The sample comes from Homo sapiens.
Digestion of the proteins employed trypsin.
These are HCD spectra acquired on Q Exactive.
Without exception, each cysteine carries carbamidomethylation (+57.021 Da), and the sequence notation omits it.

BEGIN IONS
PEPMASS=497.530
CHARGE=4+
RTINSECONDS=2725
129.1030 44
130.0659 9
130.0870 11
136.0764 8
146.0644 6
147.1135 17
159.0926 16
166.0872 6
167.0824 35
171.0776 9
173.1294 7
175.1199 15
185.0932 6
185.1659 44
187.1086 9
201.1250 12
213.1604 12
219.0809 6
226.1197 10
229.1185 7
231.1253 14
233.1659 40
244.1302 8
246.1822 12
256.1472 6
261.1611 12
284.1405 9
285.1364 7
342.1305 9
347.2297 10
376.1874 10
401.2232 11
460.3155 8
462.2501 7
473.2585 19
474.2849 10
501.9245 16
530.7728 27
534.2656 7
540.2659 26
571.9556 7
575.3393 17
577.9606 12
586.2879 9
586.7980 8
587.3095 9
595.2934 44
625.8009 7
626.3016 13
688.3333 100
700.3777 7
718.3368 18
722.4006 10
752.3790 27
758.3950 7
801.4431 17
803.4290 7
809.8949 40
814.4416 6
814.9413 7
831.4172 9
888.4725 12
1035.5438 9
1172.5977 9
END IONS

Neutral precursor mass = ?
In daltons, 1986.091, from (m/z − 1.00728) × 4.

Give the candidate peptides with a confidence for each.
{"VIFLDVKHFSPEDLTVK": "near certain, 99%"}

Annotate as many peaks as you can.
147.1135  y1
246.1822  y2
347.2297  y3
460.3155  y4
575.3393  y5
801.4431  y7
401.2232  y7^2+
888.4725  y8
1035.5438  y9
1172.5977  y10
586.7980  y10^2+
700.3777  y12^2+
814.4416  y14^2+
213.1604  b2
129.1030  y1-H2O
130.0870  y1-NH3
185.1659  a2
342.1305  internal PED
376.1874  internal FLD
814.9413  y14^2+ isotope

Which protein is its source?
Alpha-crystallin A chain (CRYAA, P02489), residues 72 to 88.

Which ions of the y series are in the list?
y1, y2, y3, y4, y5, y7, y8, y9, y10, y12 and y14.